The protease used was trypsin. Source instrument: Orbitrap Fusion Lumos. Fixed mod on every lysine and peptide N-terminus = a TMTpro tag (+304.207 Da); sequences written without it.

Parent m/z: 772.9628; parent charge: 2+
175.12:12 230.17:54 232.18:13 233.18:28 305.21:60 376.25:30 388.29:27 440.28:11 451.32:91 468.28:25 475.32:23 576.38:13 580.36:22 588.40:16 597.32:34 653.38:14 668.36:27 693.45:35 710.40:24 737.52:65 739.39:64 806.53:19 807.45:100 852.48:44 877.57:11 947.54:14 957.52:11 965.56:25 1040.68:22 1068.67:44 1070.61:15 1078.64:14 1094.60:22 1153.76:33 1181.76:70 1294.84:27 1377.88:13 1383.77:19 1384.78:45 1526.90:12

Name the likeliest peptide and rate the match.
YEAAILEK
Confidence in the match: 99%

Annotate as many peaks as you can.
451.32 -> y1 | 580.36 -> y2 | 693.45 -> y3 | 806.53 -> y4 | 877.57 -> y5 | 468.28 -> b1 | 597.32 -> b2 | 668.36 -> b3 | 739.39 -> b4 | 852.48 -> b5 | 965.56 -> b6 | 1094.60 -> b7 | 440.28 -> a1 | 305.21 -> cleaved tag

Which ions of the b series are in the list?
b1, b2, b3, b4, b5, b6 and b7.